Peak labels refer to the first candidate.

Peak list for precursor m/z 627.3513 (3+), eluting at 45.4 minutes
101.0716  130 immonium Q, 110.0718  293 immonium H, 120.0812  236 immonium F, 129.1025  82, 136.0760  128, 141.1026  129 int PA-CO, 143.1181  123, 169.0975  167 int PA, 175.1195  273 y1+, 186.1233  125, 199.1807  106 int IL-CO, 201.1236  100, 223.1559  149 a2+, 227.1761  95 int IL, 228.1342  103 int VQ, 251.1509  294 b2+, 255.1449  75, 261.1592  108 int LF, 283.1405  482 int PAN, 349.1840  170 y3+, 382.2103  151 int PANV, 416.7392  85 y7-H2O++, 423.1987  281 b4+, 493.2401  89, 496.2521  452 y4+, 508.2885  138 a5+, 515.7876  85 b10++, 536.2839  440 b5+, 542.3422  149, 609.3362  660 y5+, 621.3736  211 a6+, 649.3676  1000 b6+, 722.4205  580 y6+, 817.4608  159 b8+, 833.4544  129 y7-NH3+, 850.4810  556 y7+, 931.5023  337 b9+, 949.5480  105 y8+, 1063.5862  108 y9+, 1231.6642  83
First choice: HLGDILPANVQLLFSSR (confidence 99%)
Modified residues: none
Precursor mass error: +0.3 ppm
Share of listed intensity explained: 90%
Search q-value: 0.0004
Order taken from the database: H1-L2, G3-D4, P7-A8

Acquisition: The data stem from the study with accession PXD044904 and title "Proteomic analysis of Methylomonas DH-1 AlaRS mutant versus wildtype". The sample is from Methylomonas sp. The study asks why a single-point mutation (L219M) in alanyl-tRNA synthetase raises lactate tolerance in the methanotroph Methylomonas sp. DH-1. Whole-cell proteomes of strains carrying wild-type AlaRS or AlaRS L219M were compared under normal growth and lactate stress. Recorded for this sample: strain: DH-1; material: cells; medium: nitrate mineral salts medium with 20% methane. Proteins were subjected to digestion with trypsin. Data were collected with HCD fragmentation on Q Exactive Plus.